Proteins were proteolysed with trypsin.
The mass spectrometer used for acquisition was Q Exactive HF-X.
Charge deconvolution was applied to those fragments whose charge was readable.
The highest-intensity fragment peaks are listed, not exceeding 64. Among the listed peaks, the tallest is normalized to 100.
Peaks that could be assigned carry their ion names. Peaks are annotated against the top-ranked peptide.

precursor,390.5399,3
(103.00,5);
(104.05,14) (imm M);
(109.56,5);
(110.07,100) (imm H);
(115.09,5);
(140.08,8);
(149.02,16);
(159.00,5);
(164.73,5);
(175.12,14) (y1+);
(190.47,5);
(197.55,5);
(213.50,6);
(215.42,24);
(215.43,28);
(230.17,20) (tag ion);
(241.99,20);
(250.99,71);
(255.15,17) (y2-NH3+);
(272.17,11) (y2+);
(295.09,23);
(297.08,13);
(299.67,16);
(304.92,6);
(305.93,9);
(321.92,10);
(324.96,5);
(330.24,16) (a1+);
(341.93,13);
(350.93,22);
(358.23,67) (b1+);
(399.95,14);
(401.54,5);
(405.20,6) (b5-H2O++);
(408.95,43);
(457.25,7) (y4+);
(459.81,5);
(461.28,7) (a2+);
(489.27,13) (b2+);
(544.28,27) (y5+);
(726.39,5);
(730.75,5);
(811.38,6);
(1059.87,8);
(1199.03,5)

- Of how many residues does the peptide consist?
  It contains 8 residues.

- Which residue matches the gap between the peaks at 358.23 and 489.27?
  A difference of 131.04 is observed; it matches methionine (M), residue mass 131.04.

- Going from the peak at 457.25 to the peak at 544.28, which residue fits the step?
  They sit 87.03 apart, and that matches serine (S) (residue mass 87.03).

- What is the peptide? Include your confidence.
  1. [TMT6plex]-QMHSNAPR, 0.99

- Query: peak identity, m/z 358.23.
  m/z 358.23 is identified as b1+, representing the first residue (Q), charge 1+.